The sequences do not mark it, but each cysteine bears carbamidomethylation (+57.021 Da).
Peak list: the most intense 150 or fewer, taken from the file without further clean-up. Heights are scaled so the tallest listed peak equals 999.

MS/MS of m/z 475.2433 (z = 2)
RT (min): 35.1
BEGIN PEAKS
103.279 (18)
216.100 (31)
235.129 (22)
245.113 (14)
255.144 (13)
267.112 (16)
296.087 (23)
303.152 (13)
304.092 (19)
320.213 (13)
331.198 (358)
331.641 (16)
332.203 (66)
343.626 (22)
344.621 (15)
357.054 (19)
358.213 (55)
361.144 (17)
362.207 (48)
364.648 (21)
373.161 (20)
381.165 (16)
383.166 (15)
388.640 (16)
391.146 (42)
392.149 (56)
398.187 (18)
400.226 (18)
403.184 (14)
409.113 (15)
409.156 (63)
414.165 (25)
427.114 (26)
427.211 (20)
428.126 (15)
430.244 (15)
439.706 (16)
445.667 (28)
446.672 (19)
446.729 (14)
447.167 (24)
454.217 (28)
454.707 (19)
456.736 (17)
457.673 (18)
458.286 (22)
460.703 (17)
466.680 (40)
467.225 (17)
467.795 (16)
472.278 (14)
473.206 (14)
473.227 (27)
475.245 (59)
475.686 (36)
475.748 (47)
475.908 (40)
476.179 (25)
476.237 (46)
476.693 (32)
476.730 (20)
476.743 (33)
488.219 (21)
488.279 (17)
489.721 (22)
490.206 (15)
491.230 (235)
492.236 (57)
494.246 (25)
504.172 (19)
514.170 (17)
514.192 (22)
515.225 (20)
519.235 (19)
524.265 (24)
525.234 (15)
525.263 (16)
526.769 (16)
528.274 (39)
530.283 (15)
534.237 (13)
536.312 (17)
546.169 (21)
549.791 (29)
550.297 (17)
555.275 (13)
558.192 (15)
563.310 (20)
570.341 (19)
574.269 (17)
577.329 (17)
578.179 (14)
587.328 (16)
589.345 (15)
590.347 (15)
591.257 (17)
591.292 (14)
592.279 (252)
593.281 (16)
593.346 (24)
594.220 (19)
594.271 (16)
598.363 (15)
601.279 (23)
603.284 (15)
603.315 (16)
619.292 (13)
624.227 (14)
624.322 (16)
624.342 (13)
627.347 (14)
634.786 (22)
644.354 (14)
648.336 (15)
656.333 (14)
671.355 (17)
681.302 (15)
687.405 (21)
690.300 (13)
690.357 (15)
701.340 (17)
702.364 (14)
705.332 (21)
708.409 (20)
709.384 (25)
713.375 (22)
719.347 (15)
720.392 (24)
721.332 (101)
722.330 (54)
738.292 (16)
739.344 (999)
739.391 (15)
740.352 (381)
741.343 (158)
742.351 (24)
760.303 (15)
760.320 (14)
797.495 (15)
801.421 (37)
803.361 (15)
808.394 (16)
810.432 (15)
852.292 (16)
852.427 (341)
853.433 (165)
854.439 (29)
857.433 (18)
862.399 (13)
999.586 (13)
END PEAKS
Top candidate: PIFTCPSK - firm
Mods: only the fixed ones
Molecular formula: C43H68N10O12S
Monoisotopic mass: 948.4739 Da
Error: -1.9 ppm
Share of listed intensity explained: 57%
Bond coverage: 5 of 7
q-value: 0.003
Observed mass: 948.472 Da
Peptide ends: one end was not made by the enzyme
Order not shown by the fragments: P6-K8
Fragment annotation:
331.198 → y3 +PSK
491.230 → y4 +C
592.279 → y5 +T
739.344 → y6 +F
852.427 → y7 +I
358.213 → b3 +PIF
619.292 → b5 +TC
574.269 → y5-H2O
721.332 → y6-H2O
601.279 → b5-H2O
591.292 → a5
475.245 → prec 2+
362.207 → internal IFT
391.146 → internal FTC-H2O
409.156 → internal FTC
332.203 → y3 M+1
475.748 → prec 2+ M+1
492.236 → y4 M+1
593.281 → y5 M+1
722.330 → y6-H2O M+1
740.352 → y6 M+1
853.433 → y7 M+1
854.439 → y7 M+2

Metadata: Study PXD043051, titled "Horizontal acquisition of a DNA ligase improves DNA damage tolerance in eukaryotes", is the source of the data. Sample from Adineta vaga. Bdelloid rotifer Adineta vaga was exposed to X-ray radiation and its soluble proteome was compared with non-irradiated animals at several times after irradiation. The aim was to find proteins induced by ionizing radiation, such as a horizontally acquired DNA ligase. The sample: material: whole animal soluble protein extract. The protease used was trypsin. Tandem mass spectra were obtained on timsTOF Pro.